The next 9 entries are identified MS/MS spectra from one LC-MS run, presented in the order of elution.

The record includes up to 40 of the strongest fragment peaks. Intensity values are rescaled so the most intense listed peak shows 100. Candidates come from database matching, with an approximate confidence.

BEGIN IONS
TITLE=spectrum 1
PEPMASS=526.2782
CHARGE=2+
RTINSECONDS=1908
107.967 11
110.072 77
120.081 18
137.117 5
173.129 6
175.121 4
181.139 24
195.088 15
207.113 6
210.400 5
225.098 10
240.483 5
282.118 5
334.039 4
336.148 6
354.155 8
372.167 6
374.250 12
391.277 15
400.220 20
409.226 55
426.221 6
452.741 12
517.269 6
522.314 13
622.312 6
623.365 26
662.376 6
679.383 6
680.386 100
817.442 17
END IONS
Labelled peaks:
imm. H: 110.07
imm. F: 120.08
y1: 181.14
int HG: 195.09
a2: 207.11
int SH: 225.10
int SHG: 282.12
b3-18: 354.16
b3: 372.17
y3-17: 374.25
y3: 391.28
y7-18^2+: 400.22
y7^2+: 409.23
y8^2+: 452.74
precursor-18^2+: 517.27
y4: 522.31
y5: 623.37
y6-18: 662.38
y6: 680.39
y7: 817.44
Peptide matches:
* FSHGTMPLR(+6.02) [very strong, 99%]

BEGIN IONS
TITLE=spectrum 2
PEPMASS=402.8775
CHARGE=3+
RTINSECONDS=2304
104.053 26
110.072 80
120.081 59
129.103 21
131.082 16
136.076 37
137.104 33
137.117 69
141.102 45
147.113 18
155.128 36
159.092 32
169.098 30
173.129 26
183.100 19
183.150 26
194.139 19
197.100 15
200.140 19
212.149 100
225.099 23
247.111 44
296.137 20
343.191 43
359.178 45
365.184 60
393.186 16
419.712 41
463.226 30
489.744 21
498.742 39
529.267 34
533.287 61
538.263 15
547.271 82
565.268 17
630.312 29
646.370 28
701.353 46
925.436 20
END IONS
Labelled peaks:
imm. M: 104.05
imm. H: 110.07
y1-18: 137.12
int PA-28: 141.10
y1: 155.13
imm. W: 159.09
int PA: 169.10
a2: 183.15
y2-18: 194.14
y2: 212.15
int SH: 225.10
int ASH: 296.14
y3: 343.19
y10^3+: 365.18
int PASH: 393.19
y7^2+: 419.71
y8^2+: 463.23
y9-18^2+: 489.74
y9^2+: 498.74
y4: 529.27
y10-18^2+: 538.26
y10^2+: 547.27
y5: 630.31
y6: 701.35
y8: 925.44
Peptide matches:
* LPASHATWMGK(+8.01) [very strong, 99%]

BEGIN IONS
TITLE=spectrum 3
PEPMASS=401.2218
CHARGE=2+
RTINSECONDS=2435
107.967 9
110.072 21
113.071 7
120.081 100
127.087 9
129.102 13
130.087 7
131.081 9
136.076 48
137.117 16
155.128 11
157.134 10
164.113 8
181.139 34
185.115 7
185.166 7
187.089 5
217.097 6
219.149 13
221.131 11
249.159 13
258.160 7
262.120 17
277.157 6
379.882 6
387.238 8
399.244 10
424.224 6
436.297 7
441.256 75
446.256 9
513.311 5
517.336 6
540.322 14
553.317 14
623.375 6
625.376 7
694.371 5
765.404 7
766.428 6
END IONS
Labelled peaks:
imm. F: 120.08
imm. Y: 136.08
y1-17: 164.11
y1: 181.14
b3: 262.12
y3-17: 424.22
y3: 441.26
y4: 540.32
Peptide matches:
* GGFVPYR(+6.02) [strong, 90%]

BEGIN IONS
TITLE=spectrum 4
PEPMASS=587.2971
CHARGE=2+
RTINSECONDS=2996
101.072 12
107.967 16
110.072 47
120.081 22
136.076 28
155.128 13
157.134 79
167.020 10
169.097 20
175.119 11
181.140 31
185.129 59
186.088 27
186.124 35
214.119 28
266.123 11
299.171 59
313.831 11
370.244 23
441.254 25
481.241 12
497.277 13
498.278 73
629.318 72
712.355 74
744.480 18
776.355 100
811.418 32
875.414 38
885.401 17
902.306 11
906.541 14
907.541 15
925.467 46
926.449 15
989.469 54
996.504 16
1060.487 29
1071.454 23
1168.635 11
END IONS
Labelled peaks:
imm. Y: 136.08
a2: 157.13
y1: 181.14
b2: 185.13
int AN: 186.09
int NV-28: 186.12
int NV: 214.12
b3: 299.17
y3: 441.25
y4: 498.28
y5: 629.32
y6-64: 712.36
y6: 776.36
y7: 875.41
y8-64: 925.47
y8: 989.47
y9-64: 996.50
y9: 1060.49
Peptide matches:
* LANVM(+15.99)MGPYR(+6.02) [very strong, 98%]

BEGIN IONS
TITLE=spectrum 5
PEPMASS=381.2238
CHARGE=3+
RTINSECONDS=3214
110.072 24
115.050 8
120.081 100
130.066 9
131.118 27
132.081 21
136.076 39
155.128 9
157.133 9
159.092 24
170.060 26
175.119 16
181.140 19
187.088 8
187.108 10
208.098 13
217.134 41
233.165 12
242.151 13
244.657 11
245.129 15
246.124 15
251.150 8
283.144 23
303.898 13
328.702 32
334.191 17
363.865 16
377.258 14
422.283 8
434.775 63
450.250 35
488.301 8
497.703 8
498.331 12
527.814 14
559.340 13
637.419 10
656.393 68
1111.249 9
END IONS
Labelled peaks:
imm. H: 110.07
imm. F: 120.08
y1: 181.14
b2: 242.15
y4^2+: 244.66
y6^2+: 328.70
y4: 488.30
y5: 559.34
y6: 656.39
Peptide matches:
* LQPFPAHIGR(+6.02) [very strong, 99%]

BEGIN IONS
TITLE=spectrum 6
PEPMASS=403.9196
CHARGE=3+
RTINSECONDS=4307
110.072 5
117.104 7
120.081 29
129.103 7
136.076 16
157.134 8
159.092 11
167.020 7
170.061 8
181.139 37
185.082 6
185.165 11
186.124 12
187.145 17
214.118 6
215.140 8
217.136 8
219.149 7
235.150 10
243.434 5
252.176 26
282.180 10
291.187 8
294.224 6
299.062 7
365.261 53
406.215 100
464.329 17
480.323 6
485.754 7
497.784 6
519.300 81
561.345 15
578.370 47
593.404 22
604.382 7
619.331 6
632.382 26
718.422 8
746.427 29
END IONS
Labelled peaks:
y1: 181.14
int NV-28: 186.12
int NV: 214.12
y2-17: 235.15
y2: 252.18
b2: 291.19
y3: 365.26
b3: 406.22
y4: 464.33
b4: 519.30
y5-17: 561.35
y5: 578.37
b5: 632.38
b6: 746.43
Peptide matches:
* R(+6.02)QDLLNVLAR(+6.02) [very strong, 99%]

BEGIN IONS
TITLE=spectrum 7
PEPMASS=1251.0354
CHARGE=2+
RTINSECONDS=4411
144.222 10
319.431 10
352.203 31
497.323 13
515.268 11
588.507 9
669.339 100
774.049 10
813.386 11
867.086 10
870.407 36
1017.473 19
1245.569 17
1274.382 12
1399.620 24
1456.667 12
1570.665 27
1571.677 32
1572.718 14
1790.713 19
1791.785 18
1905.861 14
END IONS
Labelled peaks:
y4: 352.20
y5: 515.27
y7: 669.34
y9: 813.39
y10: 870.41
y11: 1017.47
y14: 1245.57
y16: 1399.62
y17: 1456.67
Peptide matches:
* GFGDGYNGYGGGPGGGNFGGSPGYGGGR(+6.02) [strong, 90%]

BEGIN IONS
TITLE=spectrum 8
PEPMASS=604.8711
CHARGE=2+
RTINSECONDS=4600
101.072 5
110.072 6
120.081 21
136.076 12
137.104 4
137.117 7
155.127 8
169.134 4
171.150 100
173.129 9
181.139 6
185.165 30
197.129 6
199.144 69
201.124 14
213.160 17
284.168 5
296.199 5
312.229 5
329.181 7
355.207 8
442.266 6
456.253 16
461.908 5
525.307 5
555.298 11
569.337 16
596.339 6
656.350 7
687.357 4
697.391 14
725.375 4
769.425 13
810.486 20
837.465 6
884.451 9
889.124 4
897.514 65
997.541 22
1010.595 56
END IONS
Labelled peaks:
imm. Q: 101.07
y1-18: 137.12
y1: 155.13
a2: 171.15
int IS-28: 173.13
int VI-28: 185.17
b2: 199.14
int IS: 201.12
int VI: 213.16
y2: 284.17
b3: 312.23
int SLQ: 329.18
y3: 355.21
int ISLQ: 442.27
y4: 456.25
y5: 569.34
y6: 697.39
y7: 810.49
y8: 897.51
y9: 1010.60
Peptide matches:
* VVISLQLTAEK(+8.01) [very strong, 99%]

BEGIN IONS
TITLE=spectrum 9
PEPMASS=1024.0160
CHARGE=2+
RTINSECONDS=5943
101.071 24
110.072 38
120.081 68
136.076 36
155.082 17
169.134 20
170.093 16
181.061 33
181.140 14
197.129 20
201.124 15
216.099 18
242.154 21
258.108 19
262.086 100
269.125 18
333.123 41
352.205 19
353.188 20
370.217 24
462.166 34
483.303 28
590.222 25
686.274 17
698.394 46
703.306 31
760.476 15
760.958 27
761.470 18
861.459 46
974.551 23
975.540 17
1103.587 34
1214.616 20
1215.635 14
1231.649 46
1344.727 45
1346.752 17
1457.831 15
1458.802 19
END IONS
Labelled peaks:
imm. Q: 101.07
imm. Y: 136.08
int SQ: 216.10
int EQ: 258.11
b2: 262.09
b3-64: 269.13
b3: 333.12
y3-18: 352.21
y3-17: 353.19
y3: 370.22
b4: 462.17
y4: 483.30
b5: 590.22
b6-17: 686.27
y6: 698.39
b6: 703.31
y7: 861.46
y8: 974.55
y9: 1103.59
y10-17: 1214.62
y10: 1231.65
y11: 1344.73
y12: 1457.83
Peptide matches:
* NM(+15.99)AEQIIQEIYSQIQSK(+8.01) [very strong, 99%]

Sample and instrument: Sample source (organism): Homo sapiens. Quantitative proteomic characterization of stomach (gastric) cancer cell lines using a SILAC-labelled reference proteome as an internal standard. Several gastric cancer cell lines (SNU-1, SNU-5, SNU-16, MKN-45, MKN-74) were analysed with replicates and peptide fractionation. Experimental condition: strain: SNU-1; material: cells; health: stomach cancer; fraction: fraction 7. The proteins had been digested by trypsin. Tandem mass spectra were obtained on Q Exactive by means of HCD fragmentation.